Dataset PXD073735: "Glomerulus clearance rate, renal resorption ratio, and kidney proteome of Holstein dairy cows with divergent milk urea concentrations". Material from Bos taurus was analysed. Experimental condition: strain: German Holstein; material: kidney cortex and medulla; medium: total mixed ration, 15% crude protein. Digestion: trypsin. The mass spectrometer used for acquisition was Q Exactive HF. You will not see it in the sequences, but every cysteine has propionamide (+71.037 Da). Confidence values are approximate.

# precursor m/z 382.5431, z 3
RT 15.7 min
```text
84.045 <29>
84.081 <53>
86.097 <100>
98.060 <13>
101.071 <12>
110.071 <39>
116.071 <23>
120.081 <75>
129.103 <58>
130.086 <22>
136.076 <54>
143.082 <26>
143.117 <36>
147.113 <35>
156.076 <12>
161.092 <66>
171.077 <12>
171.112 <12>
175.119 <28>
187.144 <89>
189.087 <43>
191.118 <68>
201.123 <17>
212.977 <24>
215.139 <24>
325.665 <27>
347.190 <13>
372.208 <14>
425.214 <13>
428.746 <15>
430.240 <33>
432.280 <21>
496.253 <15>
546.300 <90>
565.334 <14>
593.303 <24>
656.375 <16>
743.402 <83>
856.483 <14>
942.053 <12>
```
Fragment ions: 147.11 = y1 +K, 432.28 = y4 +LAT, 656.38 = y6 +SH, 743.40 = y7 +S, 372.21 = y7++, 856.48 = y8 +I, 428.75 = y8++, 189.09 = b2 +TS, 129.10 = y1-H2O, 130.09 = y1-NH3, 116.07 = y2-NH3++, 171.08 = b2-H2O, 161.09 = a2, 425.21 = internal ISSH, 84.08 = K-NH3 immonium, 86.10 = L/I immonium, 110.07 = H immonium
Peptide call: TSTISSHLATK (99%)
Theoretical neutral mass: 1144.6088 Da
Mass error: -1.2 ppm
Backbone bonds with an ion: 6 of 10
Peptide ends: one end was not made by the enzyme
Order not shown by the fragments: T1-S2, S6-H7, L8-T10